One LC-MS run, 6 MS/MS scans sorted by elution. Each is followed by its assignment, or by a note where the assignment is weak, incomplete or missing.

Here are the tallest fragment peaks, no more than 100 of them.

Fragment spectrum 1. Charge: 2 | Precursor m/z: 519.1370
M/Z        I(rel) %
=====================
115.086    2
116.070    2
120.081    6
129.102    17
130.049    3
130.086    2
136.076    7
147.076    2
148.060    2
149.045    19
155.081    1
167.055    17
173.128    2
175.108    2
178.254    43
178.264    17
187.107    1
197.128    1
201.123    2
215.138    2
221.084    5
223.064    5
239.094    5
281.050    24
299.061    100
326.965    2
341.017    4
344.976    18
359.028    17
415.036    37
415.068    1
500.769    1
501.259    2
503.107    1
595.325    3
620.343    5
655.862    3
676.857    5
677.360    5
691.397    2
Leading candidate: no confident match

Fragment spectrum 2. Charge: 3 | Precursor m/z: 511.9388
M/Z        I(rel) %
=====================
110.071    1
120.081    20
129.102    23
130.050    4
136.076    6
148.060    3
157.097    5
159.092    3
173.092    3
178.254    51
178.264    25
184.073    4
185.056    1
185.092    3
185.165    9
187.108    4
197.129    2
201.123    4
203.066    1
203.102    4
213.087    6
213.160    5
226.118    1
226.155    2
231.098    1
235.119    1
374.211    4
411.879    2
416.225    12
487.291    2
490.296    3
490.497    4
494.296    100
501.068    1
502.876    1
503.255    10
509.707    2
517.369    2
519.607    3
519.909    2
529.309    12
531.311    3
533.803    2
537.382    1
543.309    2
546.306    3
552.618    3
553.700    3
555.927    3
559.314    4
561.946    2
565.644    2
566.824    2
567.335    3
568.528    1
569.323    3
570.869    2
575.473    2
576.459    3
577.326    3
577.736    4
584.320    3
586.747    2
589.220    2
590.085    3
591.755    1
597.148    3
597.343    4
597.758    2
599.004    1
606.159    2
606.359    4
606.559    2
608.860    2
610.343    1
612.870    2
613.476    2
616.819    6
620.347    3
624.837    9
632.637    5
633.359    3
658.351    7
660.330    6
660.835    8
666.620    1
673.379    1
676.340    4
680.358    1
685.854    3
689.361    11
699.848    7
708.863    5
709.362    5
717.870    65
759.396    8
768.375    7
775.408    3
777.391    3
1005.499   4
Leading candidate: unidentified

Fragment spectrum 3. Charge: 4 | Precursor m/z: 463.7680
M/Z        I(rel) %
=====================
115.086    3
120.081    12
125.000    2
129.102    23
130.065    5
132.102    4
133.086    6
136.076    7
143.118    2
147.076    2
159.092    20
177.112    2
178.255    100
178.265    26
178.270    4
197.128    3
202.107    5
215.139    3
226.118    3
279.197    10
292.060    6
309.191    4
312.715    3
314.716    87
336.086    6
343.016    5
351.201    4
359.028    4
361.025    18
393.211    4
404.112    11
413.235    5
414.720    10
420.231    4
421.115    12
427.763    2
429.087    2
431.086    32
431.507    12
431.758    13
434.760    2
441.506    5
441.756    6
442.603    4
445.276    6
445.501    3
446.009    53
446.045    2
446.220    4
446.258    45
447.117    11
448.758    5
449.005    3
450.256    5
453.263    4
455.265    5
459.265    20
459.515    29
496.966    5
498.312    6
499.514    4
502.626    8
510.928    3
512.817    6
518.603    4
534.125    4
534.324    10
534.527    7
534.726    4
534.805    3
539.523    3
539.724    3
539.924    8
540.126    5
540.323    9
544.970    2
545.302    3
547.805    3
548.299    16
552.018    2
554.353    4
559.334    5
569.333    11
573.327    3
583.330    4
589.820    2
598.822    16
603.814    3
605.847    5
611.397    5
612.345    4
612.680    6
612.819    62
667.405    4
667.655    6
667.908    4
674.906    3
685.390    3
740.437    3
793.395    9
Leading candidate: ESIRRGEVPAELRRLA [0.90]
Molecular formula: C78H138N28O24 | Mass error: -0.5 ppm
Matched peaks: 309.191 = y(8)+++; 314.716 = y(5)++; 414.720 = b(7)++; 431.507 = y(15)++++; 431.758 = y(15)++++ isotope; 459.265 = precursor-H2O++++; 459.515 = precursor-NH3++++; 498.312 = y(4)-NH3; 512.817 = y(9)++; 548.299 = b(10)++; 603.814 = b(11)-H2O++; 605.847 = y(11)++; 611.397 = y(5)-NH3; 612.819 = b(11)++; 740.437 = y(6)-NH3

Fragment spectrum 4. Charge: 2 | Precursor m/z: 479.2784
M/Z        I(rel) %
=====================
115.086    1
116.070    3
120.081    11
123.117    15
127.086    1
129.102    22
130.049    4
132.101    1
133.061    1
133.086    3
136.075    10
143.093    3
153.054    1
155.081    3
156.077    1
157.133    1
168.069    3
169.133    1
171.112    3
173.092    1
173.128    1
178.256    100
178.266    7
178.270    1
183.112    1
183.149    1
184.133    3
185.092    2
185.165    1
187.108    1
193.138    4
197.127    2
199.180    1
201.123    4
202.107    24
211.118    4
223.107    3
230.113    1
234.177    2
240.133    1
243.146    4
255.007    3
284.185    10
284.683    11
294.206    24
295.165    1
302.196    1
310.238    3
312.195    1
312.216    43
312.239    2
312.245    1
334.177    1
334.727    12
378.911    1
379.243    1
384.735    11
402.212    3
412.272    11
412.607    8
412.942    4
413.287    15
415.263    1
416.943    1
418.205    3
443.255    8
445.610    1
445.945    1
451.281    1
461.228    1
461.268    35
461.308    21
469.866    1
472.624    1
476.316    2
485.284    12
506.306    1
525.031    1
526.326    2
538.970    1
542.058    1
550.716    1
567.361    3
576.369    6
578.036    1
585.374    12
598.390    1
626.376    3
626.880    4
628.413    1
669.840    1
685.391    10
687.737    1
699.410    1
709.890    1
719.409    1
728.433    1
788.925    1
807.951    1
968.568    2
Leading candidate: unidentified

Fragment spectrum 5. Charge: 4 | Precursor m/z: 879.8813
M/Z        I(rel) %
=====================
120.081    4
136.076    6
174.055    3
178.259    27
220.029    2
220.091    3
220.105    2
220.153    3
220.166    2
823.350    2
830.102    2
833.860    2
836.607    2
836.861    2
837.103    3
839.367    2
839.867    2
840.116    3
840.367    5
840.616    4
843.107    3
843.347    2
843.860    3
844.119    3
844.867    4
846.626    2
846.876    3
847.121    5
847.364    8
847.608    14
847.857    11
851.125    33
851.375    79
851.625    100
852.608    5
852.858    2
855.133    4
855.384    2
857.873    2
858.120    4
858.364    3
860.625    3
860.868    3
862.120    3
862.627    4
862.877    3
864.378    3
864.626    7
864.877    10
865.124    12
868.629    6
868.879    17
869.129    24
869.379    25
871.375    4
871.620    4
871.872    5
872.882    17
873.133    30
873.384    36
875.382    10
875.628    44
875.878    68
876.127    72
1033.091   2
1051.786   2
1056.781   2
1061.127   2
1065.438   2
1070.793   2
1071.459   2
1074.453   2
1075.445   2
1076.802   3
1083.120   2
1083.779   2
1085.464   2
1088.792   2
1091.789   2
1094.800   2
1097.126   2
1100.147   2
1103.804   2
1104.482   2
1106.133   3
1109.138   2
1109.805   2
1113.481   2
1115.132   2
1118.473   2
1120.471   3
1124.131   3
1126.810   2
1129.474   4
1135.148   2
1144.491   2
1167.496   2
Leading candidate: unidentified

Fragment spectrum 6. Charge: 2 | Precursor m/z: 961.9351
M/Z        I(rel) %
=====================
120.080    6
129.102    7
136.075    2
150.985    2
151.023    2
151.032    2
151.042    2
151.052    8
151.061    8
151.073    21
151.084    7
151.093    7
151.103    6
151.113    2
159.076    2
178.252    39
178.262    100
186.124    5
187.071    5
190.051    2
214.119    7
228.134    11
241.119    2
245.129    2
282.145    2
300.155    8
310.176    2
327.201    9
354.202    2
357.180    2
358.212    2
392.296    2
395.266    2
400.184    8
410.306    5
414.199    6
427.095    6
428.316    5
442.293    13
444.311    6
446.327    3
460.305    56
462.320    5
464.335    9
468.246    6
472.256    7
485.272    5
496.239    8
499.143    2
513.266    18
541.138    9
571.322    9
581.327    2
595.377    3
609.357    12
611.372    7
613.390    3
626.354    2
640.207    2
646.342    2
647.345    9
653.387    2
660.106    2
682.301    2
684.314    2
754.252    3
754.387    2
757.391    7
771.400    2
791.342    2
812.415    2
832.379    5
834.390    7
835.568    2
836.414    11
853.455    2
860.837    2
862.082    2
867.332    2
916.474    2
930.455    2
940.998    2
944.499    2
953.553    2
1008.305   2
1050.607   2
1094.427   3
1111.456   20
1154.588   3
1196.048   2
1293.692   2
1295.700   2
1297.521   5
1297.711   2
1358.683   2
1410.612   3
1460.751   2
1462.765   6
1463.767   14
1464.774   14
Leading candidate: unknown

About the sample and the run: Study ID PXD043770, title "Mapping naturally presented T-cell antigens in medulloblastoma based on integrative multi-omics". The sample comes from Homo sapiens. Sample details: material: brain tumor tissue; clinical group: medulloblastoma; extract: HLA class II immunoprecipitation (Tü39 and L243). Protease digestion: not performed. MS2 spectra: HCD, acquired on Orbitrap Fusion Lumos.